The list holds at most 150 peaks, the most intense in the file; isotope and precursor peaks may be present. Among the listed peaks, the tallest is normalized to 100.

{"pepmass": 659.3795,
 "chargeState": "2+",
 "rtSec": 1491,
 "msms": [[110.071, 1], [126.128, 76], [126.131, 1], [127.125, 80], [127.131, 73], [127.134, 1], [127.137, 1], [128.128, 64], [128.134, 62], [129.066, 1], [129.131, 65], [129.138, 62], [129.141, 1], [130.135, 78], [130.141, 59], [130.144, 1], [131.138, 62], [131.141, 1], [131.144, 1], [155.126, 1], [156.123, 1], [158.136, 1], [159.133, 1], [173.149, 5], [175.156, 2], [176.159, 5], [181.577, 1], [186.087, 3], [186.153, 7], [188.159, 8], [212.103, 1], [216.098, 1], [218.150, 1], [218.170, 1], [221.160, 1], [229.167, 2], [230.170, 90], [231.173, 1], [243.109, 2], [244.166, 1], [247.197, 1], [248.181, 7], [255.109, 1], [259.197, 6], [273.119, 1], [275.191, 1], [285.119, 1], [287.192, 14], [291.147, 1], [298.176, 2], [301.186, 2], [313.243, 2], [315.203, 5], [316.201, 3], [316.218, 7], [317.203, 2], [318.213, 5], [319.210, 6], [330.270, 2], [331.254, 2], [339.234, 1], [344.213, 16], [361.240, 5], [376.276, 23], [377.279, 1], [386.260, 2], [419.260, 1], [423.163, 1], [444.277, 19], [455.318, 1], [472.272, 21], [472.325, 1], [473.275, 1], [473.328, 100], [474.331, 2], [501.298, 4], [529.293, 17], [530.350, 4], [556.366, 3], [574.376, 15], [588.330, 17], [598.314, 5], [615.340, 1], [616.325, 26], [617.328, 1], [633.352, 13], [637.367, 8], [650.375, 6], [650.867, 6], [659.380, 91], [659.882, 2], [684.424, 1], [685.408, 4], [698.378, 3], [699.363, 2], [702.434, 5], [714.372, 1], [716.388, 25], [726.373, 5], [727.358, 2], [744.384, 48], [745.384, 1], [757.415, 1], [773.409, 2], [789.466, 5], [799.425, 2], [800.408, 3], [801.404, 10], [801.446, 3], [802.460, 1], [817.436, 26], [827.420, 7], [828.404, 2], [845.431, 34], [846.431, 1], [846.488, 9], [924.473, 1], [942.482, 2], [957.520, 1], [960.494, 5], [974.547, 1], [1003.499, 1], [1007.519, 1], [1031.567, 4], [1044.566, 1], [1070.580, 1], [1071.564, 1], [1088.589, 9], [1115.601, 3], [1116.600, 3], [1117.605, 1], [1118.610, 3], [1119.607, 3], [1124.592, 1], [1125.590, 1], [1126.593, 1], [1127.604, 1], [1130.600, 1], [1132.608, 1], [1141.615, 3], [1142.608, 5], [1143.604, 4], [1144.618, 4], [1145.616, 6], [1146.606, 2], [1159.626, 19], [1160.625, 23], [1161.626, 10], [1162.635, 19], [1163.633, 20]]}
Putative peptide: (tmt)-GGQGSQTPK(tmt)
Probability correct: 99%
Other contenders: none
Elemental formula: C50[13C]8H98N14[15N]2O18; Monoisotopic mass: 1316.7454 Da; Bonds covered: 8 of 8; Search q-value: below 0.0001; Protein: Proton-coupled zinc antiporter SLC30A9, mitochondrial (Slc30a9, Q5IRJ6); Location: 72-80; Precursor neutral mass: 1316.744 Da; Order not fixed by the main ion series: none
Fragment assignments: 376.28 = y1; 473.33 = y2; 574.38 = y3; 702.43 = y4; 789.47 = y5; 846.49 = y6; 974.55 = y7; 1031.57 = y8; 287.19 = b1; 344.21 = b2; 472.27 = b3; 529.29 = b4; 616.33 = b5; 744.38 = b6; 845.43 = b7; 942.48 = b8; 455.32 = y2-H2O; 556.37 = y3-H2O; 684.42 = y4-H2O; 685.41 = y4-NH3; 957.52 = y7-NH3; 598.31 = b5-H2O; 726.37 = b6-H2O; 727.36 = b6-NH3; 827.42 = b7-H2O; 828.40 = b7-NH3; 924.47 = b8-H2O; 259.20 = a1; 316.22 = a2; 444.28 = a3; 501.30 = a4; 588.33 = a5; 716.39 = a6; 817.44 = a7; 650.38 = p-H2O++; 650.87 = p-NH3++; 659.38 = p++; 186.09 = int(GQ); 216.10 = int(SQ); 243.11 = int(GQG); 255.11 = int(QGS-H2O); 273.12 = int(QGS); 230.17 = intact tag; 126.13 = tag reporter; 126.13 = tag reporter; 127.13 = tag reporter; 127.13 = tag reporter; 127.13 = tag reporter; 127.14 = tag reporter; 128.13 = tag reporter; 128.13 = tag reporter; 129.13 = tag reporter; 129.14 = tag reporter; 129.14 = tag reporter; 130.14 = tag reporter; 130.14 = tag reporter; 130.14 = tag reporter; 131.14 = tag reporter; 131.14 = tag reporter; 131.14 = tag reporter; 231.17 = intact tag isotope; 377.28 = y1 isotope; 473.28 = b3 isotope; 474.33 = y2 isotope; 617.33 = b5 isotope; 659.88 = p++ isotope; 745.38 = b6 isotope; 846.43 = b7 isotope

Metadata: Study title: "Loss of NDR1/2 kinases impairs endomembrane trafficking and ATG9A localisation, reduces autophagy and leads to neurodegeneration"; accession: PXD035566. Species of origin: Mus musculus. Sample conditions: strain: C57BL/6J background; material: hippocampus; time: postnatal day 20; extract: total proteome (phospho-enrichment flow-through), high-pH reversed-phase fraction; tmt mix: 5 control and 5 Ndr1/2 double knockout hippocampi; fraction: high-pH fraction 4. Digestion was done with trypsin. Precursors were fragmented using HCD; instrument: Orbitrap Eclipse.